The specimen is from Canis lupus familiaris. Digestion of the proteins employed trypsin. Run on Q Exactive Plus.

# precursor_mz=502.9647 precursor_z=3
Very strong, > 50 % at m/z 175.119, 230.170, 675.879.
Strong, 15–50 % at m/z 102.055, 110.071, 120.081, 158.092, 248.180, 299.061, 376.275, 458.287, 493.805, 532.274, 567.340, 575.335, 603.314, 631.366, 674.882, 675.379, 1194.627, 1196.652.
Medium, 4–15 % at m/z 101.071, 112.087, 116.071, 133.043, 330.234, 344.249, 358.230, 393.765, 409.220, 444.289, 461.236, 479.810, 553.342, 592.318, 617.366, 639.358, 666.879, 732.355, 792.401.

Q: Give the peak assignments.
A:
101.071: immonium Q
102.055: immonium E
112.087: immonium R-NH3
120.081: immonium F
158.092: y1-NH3
175.119: y1
230.170: whole tag
330.234: a1
358.230: b1
393.765: b3(2+)
458.287: b4(2+)
493.805: b5(2+)
567.340: b6(2+)
575.335: y8(2+)
592.318: y5
631.366: b7(2+)
666.879: b8(2+)
792.401: y7

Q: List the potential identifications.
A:
1. (tmt)-QK(tmt)AEAFQAR - 99%